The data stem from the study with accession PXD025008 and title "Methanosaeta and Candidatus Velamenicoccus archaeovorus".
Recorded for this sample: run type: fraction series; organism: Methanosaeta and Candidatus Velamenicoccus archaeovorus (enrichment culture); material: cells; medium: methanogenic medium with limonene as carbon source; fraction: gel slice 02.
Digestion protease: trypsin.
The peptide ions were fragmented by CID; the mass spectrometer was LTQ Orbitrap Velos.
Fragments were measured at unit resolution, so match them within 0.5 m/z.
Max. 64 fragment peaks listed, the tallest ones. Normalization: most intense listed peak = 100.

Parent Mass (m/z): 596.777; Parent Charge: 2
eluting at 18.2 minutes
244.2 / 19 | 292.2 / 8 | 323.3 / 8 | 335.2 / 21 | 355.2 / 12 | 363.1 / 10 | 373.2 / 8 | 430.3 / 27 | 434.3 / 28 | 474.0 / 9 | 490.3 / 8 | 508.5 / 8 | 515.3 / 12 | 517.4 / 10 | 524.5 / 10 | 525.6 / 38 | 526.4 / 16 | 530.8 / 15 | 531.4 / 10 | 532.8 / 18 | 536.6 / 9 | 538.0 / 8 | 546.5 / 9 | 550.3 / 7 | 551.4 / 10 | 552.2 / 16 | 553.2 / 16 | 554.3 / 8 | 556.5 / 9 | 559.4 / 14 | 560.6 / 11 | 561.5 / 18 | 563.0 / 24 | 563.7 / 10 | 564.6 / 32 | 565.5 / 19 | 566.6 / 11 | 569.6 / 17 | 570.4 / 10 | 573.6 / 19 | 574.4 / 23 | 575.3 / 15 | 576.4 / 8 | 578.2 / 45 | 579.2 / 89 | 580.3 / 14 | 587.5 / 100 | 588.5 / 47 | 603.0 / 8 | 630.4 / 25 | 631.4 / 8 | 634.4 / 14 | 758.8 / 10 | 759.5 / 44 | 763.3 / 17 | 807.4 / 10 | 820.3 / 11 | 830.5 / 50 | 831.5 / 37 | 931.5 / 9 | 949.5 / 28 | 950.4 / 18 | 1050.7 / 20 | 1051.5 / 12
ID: AAGYAEAEGEPK 99%
Mods: none | Elemental formula: C51H77N13O20 | Matched intensity: 41% | Bond coverage: 9 of 11 | Precursor neutral mass: 1191.539 Da | Residues the ladder does not order: G3-Y4, P11-K12
Fragment matches:
587.5 prec-H2O²⁺
830.5 y_8
759.5 y_7
525.6 y_10²⁺
949.5 b_10
434.3 b_5
430.3 y_4
630.4 y_6
335.2 a_4
1050.7 y_10
244.2 y_2
950.4 b_10 M+1
561.5 y_11²⁺
559.4 y_5
634.4 b_7
1051.5 y_10 M+1
363.1 b_4
931.5 b_10-H2O
373.2 y_3
631.4 y_6 M+1